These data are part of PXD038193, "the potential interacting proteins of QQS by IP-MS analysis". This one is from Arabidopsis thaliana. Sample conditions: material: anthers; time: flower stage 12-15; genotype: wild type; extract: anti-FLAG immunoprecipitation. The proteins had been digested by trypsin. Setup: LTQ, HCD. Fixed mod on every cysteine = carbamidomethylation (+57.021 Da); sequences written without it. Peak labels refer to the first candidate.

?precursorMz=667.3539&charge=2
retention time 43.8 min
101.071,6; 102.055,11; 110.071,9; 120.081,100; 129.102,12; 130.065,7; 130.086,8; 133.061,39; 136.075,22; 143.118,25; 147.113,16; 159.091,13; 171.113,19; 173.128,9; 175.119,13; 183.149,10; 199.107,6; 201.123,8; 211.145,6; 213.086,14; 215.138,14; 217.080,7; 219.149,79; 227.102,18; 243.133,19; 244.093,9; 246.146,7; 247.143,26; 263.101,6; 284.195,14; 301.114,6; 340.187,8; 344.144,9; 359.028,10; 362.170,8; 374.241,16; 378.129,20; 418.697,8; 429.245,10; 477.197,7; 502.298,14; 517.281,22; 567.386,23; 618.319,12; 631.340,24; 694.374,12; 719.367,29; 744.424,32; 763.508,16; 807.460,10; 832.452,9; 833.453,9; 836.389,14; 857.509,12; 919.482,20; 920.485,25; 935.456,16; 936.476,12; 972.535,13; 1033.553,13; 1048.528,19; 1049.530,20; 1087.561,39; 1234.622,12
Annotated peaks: 120.081 imm F; 219.149 a2; 1087.561 y10; 744.424 y7; 247.143 b2; 631.340 y6; 378.129 internal FDD; 374.241 y4; 147.113 y1; 502.298 y5; 972.535 y9; 857.509 y8; 1234.622 y11; 129.102 y1-H2O; 102.055 imm E; 344.144 internal DDL; 362.170 b3; 130.086 y1-NH3; 477.197 b4; 101.071 imm Q
Ranking:
- VFDDLLEQGGLK: 99%
Modifications: none | Elemental formula: C60H96N14O20 | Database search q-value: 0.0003